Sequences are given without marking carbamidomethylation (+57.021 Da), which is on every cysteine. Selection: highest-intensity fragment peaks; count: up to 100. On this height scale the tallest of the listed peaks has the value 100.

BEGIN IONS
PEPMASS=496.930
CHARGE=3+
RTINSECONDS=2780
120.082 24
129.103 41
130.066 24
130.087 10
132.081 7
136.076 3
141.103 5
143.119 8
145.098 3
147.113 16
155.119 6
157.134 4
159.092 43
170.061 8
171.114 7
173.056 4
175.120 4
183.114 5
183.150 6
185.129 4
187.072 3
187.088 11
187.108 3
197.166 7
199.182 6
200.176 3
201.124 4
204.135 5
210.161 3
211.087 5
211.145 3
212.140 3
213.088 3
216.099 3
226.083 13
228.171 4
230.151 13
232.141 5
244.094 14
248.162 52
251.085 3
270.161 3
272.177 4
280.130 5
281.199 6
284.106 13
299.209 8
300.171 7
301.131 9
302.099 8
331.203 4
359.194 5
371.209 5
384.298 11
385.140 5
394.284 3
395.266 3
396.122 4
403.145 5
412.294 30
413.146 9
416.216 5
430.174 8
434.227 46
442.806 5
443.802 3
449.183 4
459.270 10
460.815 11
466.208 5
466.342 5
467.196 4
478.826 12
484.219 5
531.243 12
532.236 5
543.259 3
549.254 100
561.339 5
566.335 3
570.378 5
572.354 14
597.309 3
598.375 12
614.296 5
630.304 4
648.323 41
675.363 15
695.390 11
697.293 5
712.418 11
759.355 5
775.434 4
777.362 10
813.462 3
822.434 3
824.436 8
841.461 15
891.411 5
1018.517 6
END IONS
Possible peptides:
* KVALWNEVDGQ(deam)TK (99%)
Formula: C66H105N17O22; Theoretical neutral mass: 1487.7620 Da; Explained intensity: 67%; Bond coverage: 10 of 12; Source protein: WD repeat-containing protein 44 (WDR44, Q5JSH3); Residues: 681-693; Order not shown by the fragments: K1-V2, G10-Q11
What each peak is:
129.103 → y1-H2O
130.087 → y1-NH3
141.103 → b3-H2O(2+)
143.119 → int VA-CO
147.113 → y1
157.134 → int AL-CO
159.092 → imm. W
171.114 → int VA
173.056 → int DG
185.129 → int AL
187.072 → int GQ(deam)
200.176 → a2
210.161 → b2-H2O
211.145 → b2-NH3
216.099 → int NE-CO
226.083 → int NE-H2O
228.171 → b2
230.151 → y2-H2O
244.094 → int NE
248.162 → y2
272.177 → int LW-CO
281.199 → b3-H2O
299.209 → b3
300.171 → int LW
301.131 → int WN
302.099 → int DGQ(deam)
359.194 → y3-H2O
371.209 → int ALW
384.298 → a4
394.284 → b4-H2O
395.266 → b4-NH3
403.145 → int DGQ(deam)T
412.294 → b4
416.216 → y4-H2O
430.174 → int WNE
434.227 → y4
531.243 → y5-H2O
543.259 → int LWNE
549.254 → y5
570.378 → a5
598.375 → b5
648.323 → y6
695.390 → b6-NH3
712.418 → b6
759.355 → y7-H2O
777.362 → y7
813.462 → a7
824.436 → b7-NH3
841.461 → b7
891.411 → y8

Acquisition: The sample is from Homo sapiens. The peptides result from digestion with trypsin. MS/MS fragmentation: HCD.